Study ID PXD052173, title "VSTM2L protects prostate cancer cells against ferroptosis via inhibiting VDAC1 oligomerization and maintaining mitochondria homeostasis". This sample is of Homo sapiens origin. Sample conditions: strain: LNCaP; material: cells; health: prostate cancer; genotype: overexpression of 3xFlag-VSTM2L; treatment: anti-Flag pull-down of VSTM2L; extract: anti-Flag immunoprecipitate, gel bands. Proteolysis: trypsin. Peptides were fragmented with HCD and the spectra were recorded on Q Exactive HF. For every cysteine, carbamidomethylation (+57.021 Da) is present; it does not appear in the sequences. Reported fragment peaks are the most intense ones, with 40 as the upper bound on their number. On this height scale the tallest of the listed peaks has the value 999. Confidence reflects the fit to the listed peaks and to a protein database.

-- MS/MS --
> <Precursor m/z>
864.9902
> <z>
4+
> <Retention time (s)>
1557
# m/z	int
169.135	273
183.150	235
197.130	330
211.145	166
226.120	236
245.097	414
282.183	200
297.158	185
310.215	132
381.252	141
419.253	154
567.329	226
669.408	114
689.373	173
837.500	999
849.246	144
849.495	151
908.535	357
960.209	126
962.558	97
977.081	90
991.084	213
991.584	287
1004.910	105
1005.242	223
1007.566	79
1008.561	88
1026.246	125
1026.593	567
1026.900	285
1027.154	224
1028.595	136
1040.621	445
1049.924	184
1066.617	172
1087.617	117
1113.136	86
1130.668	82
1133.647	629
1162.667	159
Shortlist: none found
Precursor neutral mass: 3455.932 Da